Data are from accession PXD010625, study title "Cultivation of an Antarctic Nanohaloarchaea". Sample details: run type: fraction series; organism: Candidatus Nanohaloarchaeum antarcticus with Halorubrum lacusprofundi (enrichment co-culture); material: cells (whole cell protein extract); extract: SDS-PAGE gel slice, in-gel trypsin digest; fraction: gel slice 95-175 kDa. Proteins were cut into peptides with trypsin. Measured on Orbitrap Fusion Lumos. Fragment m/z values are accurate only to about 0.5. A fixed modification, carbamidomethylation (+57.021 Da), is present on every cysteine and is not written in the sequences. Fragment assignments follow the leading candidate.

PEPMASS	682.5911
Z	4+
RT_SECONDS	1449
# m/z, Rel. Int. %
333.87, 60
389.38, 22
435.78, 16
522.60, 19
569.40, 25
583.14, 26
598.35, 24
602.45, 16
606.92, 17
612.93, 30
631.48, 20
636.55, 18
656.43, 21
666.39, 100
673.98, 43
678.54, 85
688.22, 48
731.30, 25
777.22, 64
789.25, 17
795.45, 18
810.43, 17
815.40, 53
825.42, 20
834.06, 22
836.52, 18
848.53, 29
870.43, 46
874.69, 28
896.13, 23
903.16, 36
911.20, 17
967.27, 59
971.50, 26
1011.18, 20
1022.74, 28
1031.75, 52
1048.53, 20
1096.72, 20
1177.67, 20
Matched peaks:
333.87  y6 2+
522.60  y14 3+
569.40  y5
602.45  b17 3+
631.48  y17 3+ or y12-H2O 2+
666.39  y6
688.22  b19 3+
731.30  y20 3+
789.25  b14 2+
795.45  y7
815.40  y22 3+
836.52  b8
874.69  b16 2+
896.13  y16 2+
903.16  b17 2+
967.27  b18 2+
1011.18  y18 2+
1022.74  b19-H2O 2+
1031.75  b19 2+
Peptide call: NAVDHGIETPEEREVAGKEPTGHVR
Posterior probability: 99%
Modifications: none; Chemical formula: C114H183N37O41; Backbone bonds with an ion: 12 of 24; Residues whose order the peaks leave open: N1-V3, D4-H5, G6-I7, P10-E11, E12-E14, V15-A16, T21-R25